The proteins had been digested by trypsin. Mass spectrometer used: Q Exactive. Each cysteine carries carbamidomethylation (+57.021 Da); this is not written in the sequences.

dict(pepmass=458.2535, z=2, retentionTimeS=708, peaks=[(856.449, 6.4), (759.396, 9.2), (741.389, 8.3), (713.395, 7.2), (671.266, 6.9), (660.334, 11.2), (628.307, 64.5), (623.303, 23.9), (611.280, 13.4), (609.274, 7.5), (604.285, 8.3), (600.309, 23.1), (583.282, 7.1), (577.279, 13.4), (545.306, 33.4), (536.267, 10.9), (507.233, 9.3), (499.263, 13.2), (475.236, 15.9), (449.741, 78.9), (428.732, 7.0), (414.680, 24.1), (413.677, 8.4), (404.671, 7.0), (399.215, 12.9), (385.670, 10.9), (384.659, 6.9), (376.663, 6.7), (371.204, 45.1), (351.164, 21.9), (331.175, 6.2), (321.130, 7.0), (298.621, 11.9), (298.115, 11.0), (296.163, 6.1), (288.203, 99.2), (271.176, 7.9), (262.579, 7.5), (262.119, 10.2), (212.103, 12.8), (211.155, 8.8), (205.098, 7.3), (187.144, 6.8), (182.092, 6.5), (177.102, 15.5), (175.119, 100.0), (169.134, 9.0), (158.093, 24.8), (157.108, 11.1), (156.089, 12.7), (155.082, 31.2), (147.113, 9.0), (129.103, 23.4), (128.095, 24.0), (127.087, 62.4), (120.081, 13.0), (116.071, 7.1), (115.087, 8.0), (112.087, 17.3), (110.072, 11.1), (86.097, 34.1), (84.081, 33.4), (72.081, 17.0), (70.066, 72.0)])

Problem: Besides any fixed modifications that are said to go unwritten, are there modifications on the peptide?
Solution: No, none.

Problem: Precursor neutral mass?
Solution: That works out to 914.492 Da: (m/z − 1.00728) × 2.

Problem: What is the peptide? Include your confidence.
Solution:
1. RVDQELR - 99%

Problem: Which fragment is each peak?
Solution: 72.081 (immonium V); 86.097 (immonium L/I); 112.087 (immonium R-NH3); 157.108 (y1-H2O); 158.093 (y1-NH3); 175.119 (y1); 271.176 (y2-NH3); 288.203 (y2); 371.204 (b3); 449.741 (p-NH3++); 499.263 (b4); 545.306 (y4); 600.309 (a5); 611.280 (b5-NH3); 628.307 (b5); 660.334 (y5); 713.395 (a6); 741.389 (b6); 759.396 (y6)

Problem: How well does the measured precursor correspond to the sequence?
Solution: A theoretical m/z of 458.2540 puts the error at -1.0 ppm.

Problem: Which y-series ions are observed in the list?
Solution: y1, y2, y4, y5 and y6.